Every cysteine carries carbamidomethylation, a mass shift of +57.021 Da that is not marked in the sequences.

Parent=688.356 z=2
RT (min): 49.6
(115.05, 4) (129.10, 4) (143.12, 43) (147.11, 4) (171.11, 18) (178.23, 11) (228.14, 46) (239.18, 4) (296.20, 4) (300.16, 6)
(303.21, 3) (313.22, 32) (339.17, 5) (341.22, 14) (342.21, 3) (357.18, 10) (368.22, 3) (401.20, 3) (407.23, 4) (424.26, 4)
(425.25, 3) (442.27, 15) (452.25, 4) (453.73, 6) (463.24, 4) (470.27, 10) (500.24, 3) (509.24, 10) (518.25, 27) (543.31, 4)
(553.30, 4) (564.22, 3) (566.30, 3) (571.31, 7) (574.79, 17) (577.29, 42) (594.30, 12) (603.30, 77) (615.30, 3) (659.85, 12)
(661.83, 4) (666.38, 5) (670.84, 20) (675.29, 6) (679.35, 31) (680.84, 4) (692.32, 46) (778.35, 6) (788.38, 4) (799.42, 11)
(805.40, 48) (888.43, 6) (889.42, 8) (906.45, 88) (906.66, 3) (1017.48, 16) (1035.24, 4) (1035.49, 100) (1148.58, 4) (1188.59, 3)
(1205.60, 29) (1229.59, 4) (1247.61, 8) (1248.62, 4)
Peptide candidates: {"GLGLETLDNCRK": "99%"}
Modified residues: only the fixed ones
Formula: C56H98N18O20S
Bond coverage: 11 of 11
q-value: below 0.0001
Assigned peaks: 1035.49 y8, 906.45 y7, 603.30 y10++, 805.40 y6, 692.32 y5, 228.14 b3, 143.12 a2, 577.29 y4, 313.22 a4, 679.35 parent-H2O++, 1205.60 y10, 518.25 y8++, 171.11 b2, 574.79 y9++, 1017.48 y8-H2O, 442.27 a5, 341.22 b4, 594.30 y10-H2O++, 659.85 y11++, 799.42 b8, 509.24 y8-H2O++, 470.27 b5, 889.42 y7-NH3, 571.31 b6, 300.16 int. GLE, 453.73 y7++, 888.43 y7-H2O, 675.29 y5-NH3, 463.24 y3, 147.11 y1, 1148.58 y9, 129.10 y1-H2O, 553.30 b6-H2O, 788.38 y6-NH3, 1229.59 b11, 452.25 b5-H2O, 543.31 a6, 401.20 int. GLET, 303.21 y2, 615.30 b11++

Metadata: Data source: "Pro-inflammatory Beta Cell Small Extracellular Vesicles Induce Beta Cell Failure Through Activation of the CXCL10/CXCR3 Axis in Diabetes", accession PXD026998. The sample analysed here came from Mus musculus. Conditions of this sample: strain: MIN6; material: small extracellular vesicles from beta cells. Digestion: trypsin. Instrument used: Orbitrap Fusion Lumos. Fragmentation used: HCD.